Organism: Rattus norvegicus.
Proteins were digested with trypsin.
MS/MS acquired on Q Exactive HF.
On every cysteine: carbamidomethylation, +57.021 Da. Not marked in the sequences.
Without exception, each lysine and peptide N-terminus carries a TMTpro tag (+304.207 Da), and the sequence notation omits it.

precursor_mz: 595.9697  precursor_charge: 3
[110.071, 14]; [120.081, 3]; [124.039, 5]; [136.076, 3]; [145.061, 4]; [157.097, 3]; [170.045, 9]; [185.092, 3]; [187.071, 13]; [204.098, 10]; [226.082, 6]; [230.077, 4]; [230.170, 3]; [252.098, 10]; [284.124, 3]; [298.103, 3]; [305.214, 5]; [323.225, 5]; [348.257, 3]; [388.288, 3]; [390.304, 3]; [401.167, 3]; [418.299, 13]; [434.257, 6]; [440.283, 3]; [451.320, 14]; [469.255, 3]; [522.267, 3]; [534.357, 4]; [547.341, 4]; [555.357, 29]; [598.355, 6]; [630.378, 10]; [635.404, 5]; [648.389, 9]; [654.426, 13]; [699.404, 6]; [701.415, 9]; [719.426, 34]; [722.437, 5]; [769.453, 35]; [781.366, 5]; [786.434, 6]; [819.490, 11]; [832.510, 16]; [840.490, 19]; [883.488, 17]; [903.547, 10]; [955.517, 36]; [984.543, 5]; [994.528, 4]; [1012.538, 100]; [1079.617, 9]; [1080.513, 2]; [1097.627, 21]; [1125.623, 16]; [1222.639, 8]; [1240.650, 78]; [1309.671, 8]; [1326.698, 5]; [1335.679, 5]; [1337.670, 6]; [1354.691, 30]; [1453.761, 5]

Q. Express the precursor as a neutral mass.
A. Taking the proton mass 1.00728 off the m/z and then multiplying by 3 gives 1784.887 Da.

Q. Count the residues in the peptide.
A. Its length is 14 residues.

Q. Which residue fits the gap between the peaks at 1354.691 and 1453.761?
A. The peaks are 99.070 apart, matching valine (V) with residue mass 99.068.

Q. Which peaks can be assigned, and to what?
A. 110.071: immonium H, 187.071: y2-17, 204.098: y2, 230.077: int DN, 305.214: intact tag, 390.304: a1, 401.167: int VDAN[Deamidated], 418.299: b1, 469.255: b6-18^2+, 555.357: b2, 654.426: b3, 769.453: b4, 840.490: b5, 955.517: b6, 984.543: a7, 994.528: b7-18, 1012.538: b7, 1097.627: a8, 1125.623: b8, 1222.639: b9-18, 1240.650: b9, 1326.698: a10, 1337.670: b10-17, 1354.691: b10, 1453.761: b11

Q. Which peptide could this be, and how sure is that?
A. IHVDAN[Deamidated]GIDNVENA
Reliability: confident

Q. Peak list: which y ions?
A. y2.

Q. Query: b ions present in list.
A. b1, b2, b3, b4, b5, b6, b7, b8, b9, b10 and b11.

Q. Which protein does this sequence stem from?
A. Glycerophosphocholine phosphodiesterase GPCPD1 (Gpcpd1, Q80VJ4), residues 659 to 672 (shared; other genes: 1).

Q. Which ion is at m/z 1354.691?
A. The signal at m/z 1354.691 corresponds to b10, namely the first 10 residues (IHVDANGIDN), charge 1+.